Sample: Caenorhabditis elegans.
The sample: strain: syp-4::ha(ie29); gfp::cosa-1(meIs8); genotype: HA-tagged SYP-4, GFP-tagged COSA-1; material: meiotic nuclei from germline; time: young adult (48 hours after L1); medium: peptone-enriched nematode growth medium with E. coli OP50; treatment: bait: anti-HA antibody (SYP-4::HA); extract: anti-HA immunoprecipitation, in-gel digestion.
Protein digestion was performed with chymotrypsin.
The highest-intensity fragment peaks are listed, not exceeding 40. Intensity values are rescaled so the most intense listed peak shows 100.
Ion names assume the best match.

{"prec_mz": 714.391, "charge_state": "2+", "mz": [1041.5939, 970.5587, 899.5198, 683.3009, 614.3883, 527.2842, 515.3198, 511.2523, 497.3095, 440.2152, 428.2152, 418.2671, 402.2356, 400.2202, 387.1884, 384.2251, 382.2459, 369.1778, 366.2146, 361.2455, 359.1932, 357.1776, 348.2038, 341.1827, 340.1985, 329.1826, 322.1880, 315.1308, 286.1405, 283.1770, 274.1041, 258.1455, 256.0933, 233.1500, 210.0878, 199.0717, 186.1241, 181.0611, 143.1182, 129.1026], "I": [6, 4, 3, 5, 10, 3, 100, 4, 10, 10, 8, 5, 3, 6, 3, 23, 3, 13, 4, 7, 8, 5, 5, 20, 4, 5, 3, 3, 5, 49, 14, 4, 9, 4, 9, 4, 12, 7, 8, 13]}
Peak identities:
ion	m/z
y2	233.1500
y3	361.2455
y4	418.2671
y5	515.3198
y6	614.3883
y9	899.5198
y10	970.5587
y11	1041.5939
b3	274.1041
b4	387.1884
y5-18	497.3095
b2-18	199.0717
b3-18	256.0933
b4-18	369.1778
b5-18	440.2152
b6-18	511.2523
b8-18	683.3009
a4	359.1932
GK internal	186.1241
SGI internal	258.1455
PGK internal	283.1770
DGL internal	286.1405
AADG internal	315.1308
SGIA internal	329.1826
ADGL internal	357.1776
VPGK internal	382.2459
PGKT internal	384.2251
Hits: {"ESGIAADGLVPGKTL": "99%"}
Modified residues: none; Chemical formula: C62H106N16O22; Calculated mass: 1426.7668 Da; Bonds covered: 9 of 14; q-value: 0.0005; From protein: 32 kDa beta-galactoside-binding lectin lec-3 (lec-3, Q09581); Organism: Caenorhabditis elegans